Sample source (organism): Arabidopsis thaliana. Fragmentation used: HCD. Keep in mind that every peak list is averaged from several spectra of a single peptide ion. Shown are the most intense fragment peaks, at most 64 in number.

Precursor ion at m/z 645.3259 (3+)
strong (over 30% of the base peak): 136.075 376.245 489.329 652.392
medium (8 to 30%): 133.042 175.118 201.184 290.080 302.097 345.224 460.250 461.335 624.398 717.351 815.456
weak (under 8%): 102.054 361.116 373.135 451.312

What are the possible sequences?
[iTRAQ8plex]-ALYYLC[Carbamidomethyl]EAADDAVR [99%]

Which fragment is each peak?
175.118: y1+
345.224: y3+
460.250: y4+
717.351: y7+
376.245: b1+
489.329: b2+
652.392: b3+
815.456: b4+
461.335: a2+
624.398: a3+
290.080: C[Carbamidomethyl]E internal
302.097: ADD internal
361.116: C[Carbamidomethyl]EA internal
373.135: AADD internal
102.054: imm. E
133.042: imm. C(cam)
136.075: imm. Y

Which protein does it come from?
Ferredoxin-dependent glutamate synthase 1, chloroplastic/mitochondrial (GLU1, Q9ZNZ7), residues 691 to 704.

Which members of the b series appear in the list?
b1, b2, b3 and b4.

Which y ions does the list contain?
y1, y3, y4 and y7.